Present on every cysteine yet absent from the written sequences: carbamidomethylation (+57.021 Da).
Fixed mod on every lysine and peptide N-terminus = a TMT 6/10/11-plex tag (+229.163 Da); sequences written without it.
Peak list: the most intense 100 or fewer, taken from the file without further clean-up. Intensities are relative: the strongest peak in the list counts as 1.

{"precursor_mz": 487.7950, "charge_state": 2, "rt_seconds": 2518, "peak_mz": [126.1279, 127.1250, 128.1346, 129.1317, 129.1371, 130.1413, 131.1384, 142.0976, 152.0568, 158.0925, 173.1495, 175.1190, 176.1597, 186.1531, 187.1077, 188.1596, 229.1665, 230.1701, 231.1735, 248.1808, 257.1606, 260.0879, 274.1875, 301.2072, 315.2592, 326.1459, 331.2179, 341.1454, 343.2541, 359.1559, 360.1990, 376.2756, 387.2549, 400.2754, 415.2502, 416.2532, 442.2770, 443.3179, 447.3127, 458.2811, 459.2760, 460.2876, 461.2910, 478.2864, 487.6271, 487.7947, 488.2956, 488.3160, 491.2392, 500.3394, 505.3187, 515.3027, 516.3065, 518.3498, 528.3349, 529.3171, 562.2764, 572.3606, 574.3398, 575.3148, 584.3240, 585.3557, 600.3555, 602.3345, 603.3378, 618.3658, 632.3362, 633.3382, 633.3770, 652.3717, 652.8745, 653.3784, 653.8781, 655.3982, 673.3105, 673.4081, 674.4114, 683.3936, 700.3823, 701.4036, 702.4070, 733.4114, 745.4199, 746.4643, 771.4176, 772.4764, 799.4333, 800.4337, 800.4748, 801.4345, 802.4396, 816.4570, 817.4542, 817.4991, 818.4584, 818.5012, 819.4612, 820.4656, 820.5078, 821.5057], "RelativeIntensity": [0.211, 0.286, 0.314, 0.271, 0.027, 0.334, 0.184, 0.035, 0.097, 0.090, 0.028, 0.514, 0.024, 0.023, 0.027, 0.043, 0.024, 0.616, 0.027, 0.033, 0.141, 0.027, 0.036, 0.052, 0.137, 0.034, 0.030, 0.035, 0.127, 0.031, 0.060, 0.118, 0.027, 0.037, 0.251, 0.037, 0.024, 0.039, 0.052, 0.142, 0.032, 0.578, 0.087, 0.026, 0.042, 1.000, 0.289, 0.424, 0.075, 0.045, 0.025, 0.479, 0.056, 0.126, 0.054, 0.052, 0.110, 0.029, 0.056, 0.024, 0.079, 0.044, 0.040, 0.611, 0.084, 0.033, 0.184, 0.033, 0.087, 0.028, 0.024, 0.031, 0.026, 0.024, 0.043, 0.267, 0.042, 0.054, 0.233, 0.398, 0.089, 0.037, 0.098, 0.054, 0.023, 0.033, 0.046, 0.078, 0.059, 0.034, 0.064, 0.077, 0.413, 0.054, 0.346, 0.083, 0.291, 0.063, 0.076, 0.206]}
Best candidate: IGDSVVR, 0.99
Modified residues: only the fixed ones
Precursor mass error: -0.5 ppm
Explained intensity: 62%
Bonds covered: 6 of 6
Protein: Galectin-4 (Lgals4, Q8K419)
Position in protein: 245-251
Order not fixed by the main ion series: none
Annotated peaks: 487.79: precursor 2+, 230.17: cleaved tag, 602.33: b4, 460.29: y4, 175.12: y1, 515.30: b3, 701.40: b5, 130.14: reporter, 128.13: reporter, 488.30: precursor 2+ isotope, 127.13: reporter, 129.13: reporter, 673.41: a5, 126.13: reporter, 131.14: reporter, 632.34: y6, 257.16: y2-NH3, 315.26: a1, 343.25: b1, 158.09: y1-NH3, 702.41: b5 isotope, 461.29: y4 isotope, 603.34: b4 isotope, 584.32: b4-H2O, 800.47: b6, 574.34: a4, 516.31: b3 isotope, 683.39: b5-H2O, 674.41: a5 isotope, 400.28: b2, 274.19: y2, 772.48: a6, 633.34: y6 isotope, 359.16: int. GDSV, 187.11: int. SV, 260.09: int. GDS, 129.14: reporter, 231.17: cleaved tag isotope, 575.31: y5, 442.28: y4-H2O

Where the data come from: Sample from Mus musculus. Sample conditions: material: jejunal tissue. The peptides result from digestion with trypsin. Peptides were fragmented with HCD and the spectra were recorded on Orbitrap Fusion Lumos.